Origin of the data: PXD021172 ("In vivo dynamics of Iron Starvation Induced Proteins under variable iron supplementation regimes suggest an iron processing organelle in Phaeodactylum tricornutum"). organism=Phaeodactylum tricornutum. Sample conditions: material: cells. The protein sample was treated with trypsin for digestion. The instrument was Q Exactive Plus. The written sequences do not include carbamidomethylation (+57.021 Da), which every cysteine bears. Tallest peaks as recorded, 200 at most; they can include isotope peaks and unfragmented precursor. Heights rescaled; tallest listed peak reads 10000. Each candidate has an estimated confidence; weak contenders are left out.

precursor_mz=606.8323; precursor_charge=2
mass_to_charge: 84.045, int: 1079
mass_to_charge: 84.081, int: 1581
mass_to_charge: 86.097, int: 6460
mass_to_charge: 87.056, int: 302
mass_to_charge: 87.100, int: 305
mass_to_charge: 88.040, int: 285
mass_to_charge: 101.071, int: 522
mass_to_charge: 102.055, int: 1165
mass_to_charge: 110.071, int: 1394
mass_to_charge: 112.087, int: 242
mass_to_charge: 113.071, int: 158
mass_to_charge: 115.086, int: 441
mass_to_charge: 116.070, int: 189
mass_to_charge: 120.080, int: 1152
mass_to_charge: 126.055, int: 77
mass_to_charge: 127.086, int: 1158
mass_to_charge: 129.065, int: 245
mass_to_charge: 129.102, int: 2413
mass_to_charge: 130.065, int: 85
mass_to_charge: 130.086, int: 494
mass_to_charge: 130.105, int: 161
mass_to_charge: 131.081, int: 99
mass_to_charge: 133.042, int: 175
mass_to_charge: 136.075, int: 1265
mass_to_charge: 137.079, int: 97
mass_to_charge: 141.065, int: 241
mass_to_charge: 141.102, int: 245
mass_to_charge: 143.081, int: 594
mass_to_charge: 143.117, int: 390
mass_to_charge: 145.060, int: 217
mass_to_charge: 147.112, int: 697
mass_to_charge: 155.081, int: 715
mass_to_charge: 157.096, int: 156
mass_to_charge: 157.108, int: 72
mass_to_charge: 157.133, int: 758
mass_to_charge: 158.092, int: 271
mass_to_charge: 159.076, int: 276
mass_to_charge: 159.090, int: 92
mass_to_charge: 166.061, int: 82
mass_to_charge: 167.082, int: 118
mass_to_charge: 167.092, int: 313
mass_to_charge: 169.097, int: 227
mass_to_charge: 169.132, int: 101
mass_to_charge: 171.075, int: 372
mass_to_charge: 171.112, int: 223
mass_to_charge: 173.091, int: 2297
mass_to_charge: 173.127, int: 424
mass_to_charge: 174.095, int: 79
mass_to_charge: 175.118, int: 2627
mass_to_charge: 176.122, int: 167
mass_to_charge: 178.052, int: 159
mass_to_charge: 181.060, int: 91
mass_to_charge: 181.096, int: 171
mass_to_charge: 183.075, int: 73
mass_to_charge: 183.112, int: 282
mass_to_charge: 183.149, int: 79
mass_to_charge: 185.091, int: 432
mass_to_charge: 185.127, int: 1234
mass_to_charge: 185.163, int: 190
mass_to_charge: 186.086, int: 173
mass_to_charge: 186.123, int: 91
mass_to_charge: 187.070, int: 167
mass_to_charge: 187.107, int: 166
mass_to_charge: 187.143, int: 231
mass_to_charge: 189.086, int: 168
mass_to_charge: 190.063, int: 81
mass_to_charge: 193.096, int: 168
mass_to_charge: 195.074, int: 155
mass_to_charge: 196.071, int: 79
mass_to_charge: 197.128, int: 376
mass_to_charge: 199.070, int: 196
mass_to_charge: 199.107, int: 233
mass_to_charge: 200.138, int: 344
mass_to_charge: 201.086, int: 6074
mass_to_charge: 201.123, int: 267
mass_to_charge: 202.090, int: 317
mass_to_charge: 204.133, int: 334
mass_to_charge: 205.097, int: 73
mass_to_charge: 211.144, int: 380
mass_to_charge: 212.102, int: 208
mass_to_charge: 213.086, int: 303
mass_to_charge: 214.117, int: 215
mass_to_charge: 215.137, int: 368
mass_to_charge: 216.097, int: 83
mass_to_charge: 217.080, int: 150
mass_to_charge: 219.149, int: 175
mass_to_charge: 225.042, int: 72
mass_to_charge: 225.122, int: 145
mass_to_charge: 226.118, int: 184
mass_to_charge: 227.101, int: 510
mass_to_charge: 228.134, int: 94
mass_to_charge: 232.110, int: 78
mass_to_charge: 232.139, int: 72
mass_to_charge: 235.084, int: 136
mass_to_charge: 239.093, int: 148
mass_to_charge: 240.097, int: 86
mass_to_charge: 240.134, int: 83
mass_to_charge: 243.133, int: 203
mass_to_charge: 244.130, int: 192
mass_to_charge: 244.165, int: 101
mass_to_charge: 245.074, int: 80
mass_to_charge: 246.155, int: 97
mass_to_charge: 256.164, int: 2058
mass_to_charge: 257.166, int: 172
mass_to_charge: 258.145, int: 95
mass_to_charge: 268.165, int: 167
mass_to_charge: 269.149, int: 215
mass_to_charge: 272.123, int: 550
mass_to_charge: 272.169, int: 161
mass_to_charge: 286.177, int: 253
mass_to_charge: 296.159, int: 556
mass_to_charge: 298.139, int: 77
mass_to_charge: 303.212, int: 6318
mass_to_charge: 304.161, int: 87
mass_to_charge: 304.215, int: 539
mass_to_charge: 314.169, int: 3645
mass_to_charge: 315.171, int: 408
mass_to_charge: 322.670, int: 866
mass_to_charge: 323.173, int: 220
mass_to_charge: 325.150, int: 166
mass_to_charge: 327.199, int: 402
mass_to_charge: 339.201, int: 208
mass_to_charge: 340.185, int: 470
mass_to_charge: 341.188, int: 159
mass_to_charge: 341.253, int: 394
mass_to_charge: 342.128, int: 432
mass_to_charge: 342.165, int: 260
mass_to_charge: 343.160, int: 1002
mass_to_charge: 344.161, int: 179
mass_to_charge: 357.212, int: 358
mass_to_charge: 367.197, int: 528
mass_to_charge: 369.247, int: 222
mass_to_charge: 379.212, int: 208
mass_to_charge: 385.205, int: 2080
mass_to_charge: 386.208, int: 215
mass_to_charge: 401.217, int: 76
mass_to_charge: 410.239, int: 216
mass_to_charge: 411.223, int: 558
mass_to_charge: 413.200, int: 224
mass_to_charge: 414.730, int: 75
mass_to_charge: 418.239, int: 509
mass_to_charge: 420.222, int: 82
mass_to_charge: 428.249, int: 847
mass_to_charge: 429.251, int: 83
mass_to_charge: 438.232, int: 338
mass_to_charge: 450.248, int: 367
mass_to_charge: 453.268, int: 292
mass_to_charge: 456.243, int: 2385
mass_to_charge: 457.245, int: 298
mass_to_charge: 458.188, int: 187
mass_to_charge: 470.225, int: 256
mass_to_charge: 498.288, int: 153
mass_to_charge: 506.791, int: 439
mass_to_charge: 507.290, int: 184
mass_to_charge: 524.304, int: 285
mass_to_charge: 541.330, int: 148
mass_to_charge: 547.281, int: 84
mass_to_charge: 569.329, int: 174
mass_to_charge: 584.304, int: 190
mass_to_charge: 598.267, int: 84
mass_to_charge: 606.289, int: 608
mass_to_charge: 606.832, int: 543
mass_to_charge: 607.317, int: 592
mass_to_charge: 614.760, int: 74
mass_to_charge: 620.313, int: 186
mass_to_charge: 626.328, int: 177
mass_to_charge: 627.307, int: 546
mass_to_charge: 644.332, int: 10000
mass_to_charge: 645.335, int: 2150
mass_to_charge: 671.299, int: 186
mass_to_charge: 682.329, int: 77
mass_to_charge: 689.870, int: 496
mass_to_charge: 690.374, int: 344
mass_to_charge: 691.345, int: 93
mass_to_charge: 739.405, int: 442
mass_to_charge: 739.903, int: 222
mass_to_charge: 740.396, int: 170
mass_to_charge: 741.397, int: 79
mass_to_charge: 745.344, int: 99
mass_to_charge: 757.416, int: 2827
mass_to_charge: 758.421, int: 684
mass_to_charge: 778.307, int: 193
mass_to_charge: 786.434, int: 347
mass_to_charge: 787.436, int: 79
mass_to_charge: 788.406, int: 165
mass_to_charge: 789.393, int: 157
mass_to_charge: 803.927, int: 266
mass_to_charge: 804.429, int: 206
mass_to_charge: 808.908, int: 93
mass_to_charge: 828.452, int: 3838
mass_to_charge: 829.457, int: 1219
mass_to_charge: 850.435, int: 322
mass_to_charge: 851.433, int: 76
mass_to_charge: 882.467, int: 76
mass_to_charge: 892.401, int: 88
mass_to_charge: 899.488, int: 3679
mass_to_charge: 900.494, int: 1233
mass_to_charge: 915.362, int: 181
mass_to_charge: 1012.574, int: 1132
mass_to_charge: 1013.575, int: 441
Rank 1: none found
Precursor neutral mass: 1211.650 Da